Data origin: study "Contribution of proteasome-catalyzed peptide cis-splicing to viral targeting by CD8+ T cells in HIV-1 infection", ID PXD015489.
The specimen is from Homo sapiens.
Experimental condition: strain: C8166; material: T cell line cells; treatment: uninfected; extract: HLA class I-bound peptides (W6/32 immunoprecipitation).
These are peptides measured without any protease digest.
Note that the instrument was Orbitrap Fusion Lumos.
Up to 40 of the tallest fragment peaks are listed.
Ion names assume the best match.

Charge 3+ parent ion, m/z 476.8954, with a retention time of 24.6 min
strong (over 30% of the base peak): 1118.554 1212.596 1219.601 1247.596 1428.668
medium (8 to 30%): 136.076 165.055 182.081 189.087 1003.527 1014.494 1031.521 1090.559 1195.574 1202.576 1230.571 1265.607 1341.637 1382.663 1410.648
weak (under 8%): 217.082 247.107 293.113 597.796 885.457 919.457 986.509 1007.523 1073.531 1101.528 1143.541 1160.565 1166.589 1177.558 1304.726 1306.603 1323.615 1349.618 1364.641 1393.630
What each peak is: 182.081 -> y1 +Y; 1212.596 -> y9; 1341.637 -> y10 +E; 217.082 -> b2 +SE; 919.457 -> b7; 1118.554 -> b9 +AQ; 1247.596 -> b10 +E; 293.113 -> y2-H2O; 1195.574 -> y9-NH3; 597.796 -> y9-H2O^2+; 1323.615 -> y10-H2O; 1101.528 -> b9-NH3; 1230.571 -> b10-NH3; 189.087 -> a2; 1090.559 -> a9; 1219.601 -> a10; 1428.668 -> precursor; 136.076 -> imm(Y)
Interpretation: SEMRMKRAQEY
Certainty: secure
Modifications: none
Elemental formula: C58H97N19O19S2
Theoretical neutral mass: 1427.6650 Da
Mass error: -0.4 ppm
Bonds covered: 5 of 10
Protein: Kinesin-like protein KIF2C (KIF2C, Q99661)
Neutral mass: 1427.664 Da
Residues whose order the peaks leave open: M3-R7, A8-Q9